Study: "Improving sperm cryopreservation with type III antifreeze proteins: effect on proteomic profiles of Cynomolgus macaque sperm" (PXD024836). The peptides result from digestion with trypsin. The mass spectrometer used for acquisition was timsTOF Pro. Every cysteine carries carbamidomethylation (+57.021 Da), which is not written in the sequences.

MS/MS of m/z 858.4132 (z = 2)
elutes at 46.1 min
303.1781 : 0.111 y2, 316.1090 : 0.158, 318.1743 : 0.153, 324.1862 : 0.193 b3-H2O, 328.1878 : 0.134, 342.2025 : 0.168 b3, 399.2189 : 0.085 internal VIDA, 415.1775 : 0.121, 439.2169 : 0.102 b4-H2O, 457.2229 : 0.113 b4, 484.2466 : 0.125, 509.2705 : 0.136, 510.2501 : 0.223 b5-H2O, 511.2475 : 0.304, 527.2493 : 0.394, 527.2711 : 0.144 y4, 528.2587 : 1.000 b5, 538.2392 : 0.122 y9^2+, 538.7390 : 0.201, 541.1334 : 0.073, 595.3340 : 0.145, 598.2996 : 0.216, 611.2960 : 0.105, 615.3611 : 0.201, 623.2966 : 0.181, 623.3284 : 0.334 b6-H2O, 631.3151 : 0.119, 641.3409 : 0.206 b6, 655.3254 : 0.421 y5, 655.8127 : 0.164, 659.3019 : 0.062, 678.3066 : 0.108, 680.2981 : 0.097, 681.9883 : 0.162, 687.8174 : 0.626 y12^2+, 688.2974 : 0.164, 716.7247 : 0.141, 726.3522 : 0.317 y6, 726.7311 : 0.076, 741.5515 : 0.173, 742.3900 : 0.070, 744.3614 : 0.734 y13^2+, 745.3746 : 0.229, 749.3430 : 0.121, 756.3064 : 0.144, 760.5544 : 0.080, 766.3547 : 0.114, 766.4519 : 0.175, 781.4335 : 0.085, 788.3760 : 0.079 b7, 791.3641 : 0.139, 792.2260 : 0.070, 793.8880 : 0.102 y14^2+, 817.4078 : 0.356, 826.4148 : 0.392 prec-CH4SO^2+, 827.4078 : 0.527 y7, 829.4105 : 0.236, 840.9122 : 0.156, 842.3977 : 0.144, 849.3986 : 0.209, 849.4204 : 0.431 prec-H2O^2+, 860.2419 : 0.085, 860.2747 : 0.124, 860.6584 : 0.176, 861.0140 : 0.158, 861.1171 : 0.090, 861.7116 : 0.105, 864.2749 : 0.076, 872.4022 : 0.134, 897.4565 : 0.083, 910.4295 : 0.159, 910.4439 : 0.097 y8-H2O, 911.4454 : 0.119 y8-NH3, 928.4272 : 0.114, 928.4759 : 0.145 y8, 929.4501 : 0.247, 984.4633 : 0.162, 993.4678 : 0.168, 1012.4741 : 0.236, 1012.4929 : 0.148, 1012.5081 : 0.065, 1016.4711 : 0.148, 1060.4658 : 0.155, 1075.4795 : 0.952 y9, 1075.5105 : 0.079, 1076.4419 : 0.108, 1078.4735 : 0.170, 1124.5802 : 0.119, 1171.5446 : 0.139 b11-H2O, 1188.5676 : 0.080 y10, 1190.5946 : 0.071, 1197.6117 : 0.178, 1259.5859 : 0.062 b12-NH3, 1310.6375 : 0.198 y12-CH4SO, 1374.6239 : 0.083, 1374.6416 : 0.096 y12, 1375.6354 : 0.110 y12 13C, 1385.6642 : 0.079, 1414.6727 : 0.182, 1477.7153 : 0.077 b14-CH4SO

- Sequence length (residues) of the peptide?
  15 residues long.

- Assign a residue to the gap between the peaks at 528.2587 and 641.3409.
  The difference is 113.0822, which corresponds to leucine or isoleucine (L/I), residue mass 113.0841.

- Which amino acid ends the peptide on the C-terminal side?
  That is arginine (R).

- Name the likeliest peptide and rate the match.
    EVIDAIM(ox)TTAQSHQR: near certain, 99%

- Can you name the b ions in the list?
  b3, b4, b5, b6 and b7.

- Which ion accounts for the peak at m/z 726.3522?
  The ion at m/z 726.3522 is y6, corresponding to the last 6 residues (AQSHQR), charge 1+.

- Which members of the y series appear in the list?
  y2, y4, y5, y6, y7, y8, y9, y10, y12, y13 and y14.

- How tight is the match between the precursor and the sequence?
  The calculated m/z comes out at 858.4227, for an error of -11.1 ppm.